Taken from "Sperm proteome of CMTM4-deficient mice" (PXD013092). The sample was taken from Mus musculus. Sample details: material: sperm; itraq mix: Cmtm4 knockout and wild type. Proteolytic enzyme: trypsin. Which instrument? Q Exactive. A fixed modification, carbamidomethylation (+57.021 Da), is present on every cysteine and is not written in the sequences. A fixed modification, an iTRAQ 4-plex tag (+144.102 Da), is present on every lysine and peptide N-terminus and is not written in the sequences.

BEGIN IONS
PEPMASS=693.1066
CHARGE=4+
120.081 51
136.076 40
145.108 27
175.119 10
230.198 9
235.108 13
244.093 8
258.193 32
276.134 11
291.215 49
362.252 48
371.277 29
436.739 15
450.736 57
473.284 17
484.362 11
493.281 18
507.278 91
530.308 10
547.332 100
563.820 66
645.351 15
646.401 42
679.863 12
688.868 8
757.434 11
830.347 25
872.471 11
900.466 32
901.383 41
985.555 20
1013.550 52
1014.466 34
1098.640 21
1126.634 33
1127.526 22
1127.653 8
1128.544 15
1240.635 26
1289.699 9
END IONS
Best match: TSRPENAIIYSNNEDFQVGQAK (90%)
Modifications: only the fixed ones; Calculated monoisotopic mass: 2768.3973 Da; Precursor error: -0.0 ppm; Matched intensity: 73%; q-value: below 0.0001; Protein match: Transketolase (Tkt, P40142); Residues the ladder does not order: T1-A7, N12-Q17, G19-Q20
Matched peaks: 120.08 = imm(F), 136.08 = imm(Y), 145.11 = tag ion, 244.09 = int(EN), 276.13 = int(FQ), 291.22 = y1+, 362.25 = y2+, 450.74 = b7++, 473.28 = y3-NH3+, 507.28 = b8++, 530.31 = y4-NH3+, 547.33 = y4+, 563.82 = b9++, 645.35 = b10++, 646.40 = y5+, 679.86 = b11-H2O++, 688.87 = b11++, 757.43 = y6-NH3+, 872.47 = a7+, 900.47 = b7+, 985.56 = a8+, 1013.55 = b8+, 1098.64 = a9+, 1126.63 = b9+, 1289.70 = b10+